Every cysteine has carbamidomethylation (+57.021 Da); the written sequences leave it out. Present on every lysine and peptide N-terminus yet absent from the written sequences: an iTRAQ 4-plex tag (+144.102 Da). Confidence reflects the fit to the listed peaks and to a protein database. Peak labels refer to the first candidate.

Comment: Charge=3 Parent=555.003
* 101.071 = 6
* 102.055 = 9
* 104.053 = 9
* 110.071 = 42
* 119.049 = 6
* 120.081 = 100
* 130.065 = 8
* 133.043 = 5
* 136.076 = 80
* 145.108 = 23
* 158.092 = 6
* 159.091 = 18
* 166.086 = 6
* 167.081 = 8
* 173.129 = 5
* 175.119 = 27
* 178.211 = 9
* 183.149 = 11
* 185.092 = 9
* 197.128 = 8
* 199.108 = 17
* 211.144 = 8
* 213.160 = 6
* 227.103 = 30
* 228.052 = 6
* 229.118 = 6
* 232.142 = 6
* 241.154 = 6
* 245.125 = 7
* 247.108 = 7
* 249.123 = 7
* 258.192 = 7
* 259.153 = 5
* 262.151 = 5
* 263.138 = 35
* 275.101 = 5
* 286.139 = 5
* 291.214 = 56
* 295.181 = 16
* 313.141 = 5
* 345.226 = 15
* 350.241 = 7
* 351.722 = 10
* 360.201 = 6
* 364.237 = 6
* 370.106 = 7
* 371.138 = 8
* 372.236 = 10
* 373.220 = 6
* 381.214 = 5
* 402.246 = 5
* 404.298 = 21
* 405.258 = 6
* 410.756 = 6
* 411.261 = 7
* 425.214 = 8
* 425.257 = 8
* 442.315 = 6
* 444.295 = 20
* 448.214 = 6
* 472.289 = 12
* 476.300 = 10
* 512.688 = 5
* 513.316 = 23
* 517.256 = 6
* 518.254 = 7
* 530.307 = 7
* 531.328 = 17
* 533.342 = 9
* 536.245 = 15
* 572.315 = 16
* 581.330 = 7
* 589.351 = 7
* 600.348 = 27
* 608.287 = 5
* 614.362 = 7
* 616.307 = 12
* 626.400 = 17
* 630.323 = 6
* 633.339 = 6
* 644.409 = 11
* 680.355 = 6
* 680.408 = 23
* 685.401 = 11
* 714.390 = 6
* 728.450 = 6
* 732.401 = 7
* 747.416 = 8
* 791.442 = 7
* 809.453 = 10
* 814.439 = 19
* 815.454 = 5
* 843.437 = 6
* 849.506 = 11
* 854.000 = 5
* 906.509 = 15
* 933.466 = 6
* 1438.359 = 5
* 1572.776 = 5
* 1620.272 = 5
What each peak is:
ion	m/z
y(1)	291.214
y(2)	404.298
y(3)	533.342
y(4)	680.408
y(5)	809.453
y(6)	906.509
b(1)	232.142
b(2)	345.226
b(3)	444.295
b(4)	531.328
b(5)	644.409
y(5)-H2O	791.442
b(4)-H2O	513.316
b(5)-H2O	626.400
internal SLLP	411.261
imm E	102.055
imm F	120.081
cleaved tag	145.108
Interpretation: SLVSLLPEFELK (prob. 0.99)
Modified residues: only the fixed ones | Molecular formula: C73[13C]6H131N15[15N]2O21 | Backbone bonds with an ion: 11 of 11 | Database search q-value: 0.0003 | Protein: IQ domain-containing protein H (Iqch, Q9D2K4) | Location: 360-371 | Species: Mus musculus | Measured neutral mass: 1661.987 Da

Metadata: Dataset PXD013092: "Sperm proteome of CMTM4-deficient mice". The biological material was derived from Mus musculus. Recorded for this sample: material: sperm; itraq mix: Cmtm4 knockout and wild type. The protease here was trypsin. Tandem mass spectra were obtained on Q Exactive.